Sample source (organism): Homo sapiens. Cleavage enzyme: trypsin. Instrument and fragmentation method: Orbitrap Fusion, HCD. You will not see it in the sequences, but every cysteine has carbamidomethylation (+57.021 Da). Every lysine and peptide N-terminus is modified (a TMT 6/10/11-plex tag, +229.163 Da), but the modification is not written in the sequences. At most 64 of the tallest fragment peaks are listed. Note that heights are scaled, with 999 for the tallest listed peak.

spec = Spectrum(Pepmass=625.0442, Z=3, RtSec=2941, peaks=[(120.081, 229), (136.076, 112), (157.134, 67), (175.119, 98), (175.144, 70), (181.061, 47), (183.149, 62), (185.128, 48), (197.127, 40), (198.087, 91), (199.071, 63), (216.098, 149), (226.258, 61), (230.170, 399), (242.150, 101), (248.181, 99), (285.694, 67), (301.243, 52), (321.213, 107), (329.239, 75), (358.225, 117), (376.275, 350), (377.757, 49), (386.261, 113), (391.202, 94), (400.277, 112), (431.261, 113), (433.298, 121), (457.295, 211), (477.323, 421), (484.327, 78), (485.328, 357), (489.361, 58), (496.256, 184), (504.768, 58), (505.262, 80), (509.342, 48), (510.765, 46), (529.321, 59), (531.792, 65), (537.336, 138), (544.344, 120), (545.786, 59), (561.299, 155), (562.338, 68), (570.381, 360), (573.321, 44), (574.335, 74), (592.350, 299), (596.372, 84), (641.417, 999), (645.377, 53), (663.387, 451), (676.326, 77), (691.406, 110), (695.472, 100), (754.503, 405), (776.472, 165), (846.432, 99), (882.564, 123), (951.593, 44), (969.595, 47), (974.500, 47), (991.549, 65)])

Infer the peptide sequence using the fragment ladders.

The precursor, m/z 625.0442 with charge state 3+, has neutral mass 1872.111 Da.

The y ions, taken from the C-terminus, build up from water plus a proton (19.018):
y1 376.275: +357.257 = K(+229.16)
y2 477.323: +101.048 = T
y3 592.350: +115.027 = D
y4 663.387: +71.037 = A
y5 776.472: +113.085 = L/I
Gap between the last y ion and the whole peptide (MH+): 1096.65 = a gap that this step does not resolve

b series read N-terminus first; origin at a proton (1.007):
b1 358.225: +357.218 = Q with the terminal +229.16
b2 457.295: +99.070 = V
b3 570.381: +113.086 = L/I
b4 641.417: +71.036 = A
b5 754.503: +113.086 = L/I
b6 882.564: +128.061 = Q
b7 969.595: +87.031 = S

b 969.595 plus y 776.472 differs from the neutral mass plus two protons by 128.06 = Q

The matching peptide is QVLALQSQLADTK; 1872.109 Da is its calculated mass. The ladders do not distinguish L from I.

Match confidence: almost certain
What each peak is: {"376.28": "y1", "477.32": "y2", "592.35": "y3", "663.39": "y4", "776.47": "y5", "358.23": "b1", "457.30": "b2", "570.38": "b3", "641.42": "b4", "754.50": "b5", "882.56": "b6", "969.60": "b7", "574.34": "y3-H2O", "645.38": "y4-H2O", "157.13": "internal LA-CO", "185.13": "internal LA", "198.09": "internal QS-H2O", "216.10": "internal QS", "242.15": "internal LQ", "230.17": "whole tag"}